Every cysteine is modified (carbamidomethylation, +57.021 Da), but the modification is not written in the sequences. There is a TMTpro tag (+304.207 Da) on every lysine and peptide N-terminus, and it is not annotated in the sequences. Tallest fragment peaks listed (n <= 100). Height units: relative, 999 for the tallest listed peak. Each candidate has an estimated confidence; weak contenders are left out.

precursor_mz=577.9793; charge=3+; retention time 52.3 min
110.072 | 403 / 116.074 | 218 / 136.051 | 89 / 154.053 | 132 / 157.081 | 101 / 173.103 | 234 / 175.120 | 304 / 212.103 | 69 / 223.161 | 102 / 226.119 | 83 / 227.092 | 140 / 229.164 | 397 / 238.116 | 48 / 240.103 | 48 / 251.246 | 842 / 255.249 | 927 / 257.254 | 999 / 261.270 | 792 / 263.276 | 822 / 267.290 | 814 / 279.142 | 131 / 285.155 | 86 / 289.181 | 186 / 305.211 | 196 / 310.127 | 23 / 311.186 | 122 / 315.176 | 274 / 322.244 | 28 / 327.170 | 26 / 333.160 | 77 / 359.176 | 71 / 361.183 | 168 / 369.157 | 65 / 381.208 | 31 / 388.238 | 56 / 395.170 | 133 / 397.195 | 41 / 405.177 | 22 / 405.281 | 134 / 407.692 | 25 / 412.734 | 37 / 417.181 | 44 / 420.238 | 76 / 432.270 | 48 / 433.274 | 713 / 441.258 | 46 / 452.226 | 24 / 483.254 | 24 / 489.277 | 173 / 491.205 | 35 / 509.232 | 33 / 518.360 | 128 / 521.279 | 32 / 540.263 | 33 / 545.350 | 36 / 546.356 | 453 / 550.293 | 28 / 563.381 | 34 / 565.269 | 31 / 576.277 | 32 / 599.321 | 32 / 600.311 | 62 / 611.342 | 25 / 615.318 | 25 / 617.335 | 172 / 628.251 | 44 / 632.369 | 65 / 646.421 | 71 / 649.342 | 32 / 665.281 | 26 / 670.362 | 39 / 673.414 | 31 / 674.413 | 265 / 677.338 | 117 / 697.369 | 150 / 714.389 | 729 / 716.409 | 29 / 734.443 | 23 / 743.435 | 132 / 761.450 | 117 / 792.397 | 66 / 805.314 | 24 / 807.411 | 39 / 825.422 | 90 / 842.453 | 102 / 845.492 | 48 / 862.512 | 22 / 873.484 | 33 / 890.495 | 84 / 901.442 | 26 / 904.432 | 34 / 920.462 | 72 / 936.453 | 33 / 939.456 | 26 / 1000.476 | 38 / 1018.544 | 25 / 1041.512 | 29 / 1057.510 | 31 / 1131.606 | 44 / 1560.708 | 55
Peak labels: y(1) +R (175.120) | y(4) +AAA (388.238) | y(5) +T (489.277) | y(6) +Q (617.335) | y(7) +P (714.389) | y(8) +Q (842.453) | b(1) +Q (433.274) | b(2) +L (546.356) | b(3) +Q (674.413) | b(4) +S (761.450) | b(5) +E (890.495) | b(6) +Q (1018.544) | y(6)-H2O (599.321) | y(6)-NH3 (600.311) | y(7)-NH3 (697.369) | y(8)-NH3 (825.422) | y(10)-NH3 (1041.512) | b(4)-H2O (743.435) | a(1) (405.281) | a(2) (518.360) | a(3) (646.421)
Putative IDs: {"QLQSEQPQTAAAR": "very high"}
PTMs: only the fixed ones
Elemental formula: C66[13C]7H123N21[15N]2O25
Matched intensity: 27%
Source protein: V-type proton ATPase subunit H (Atp6v1h, A0A8C2QKF5)
Measured neutral mass: 1730.916 Da

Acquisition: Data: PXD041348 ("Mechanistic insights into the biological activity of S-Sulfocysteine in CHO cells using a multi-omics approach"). The biological material was derived from Cricetulus griseus. The sample: run type: fraction series; strain: CHO-K1 GS; material: cells; extract: tryptic peptides, high pH reversed-phase fraction; fraction: fraction 1. Cleavage enzyme: trypsin. The peptides were measured on timsTOF Pro.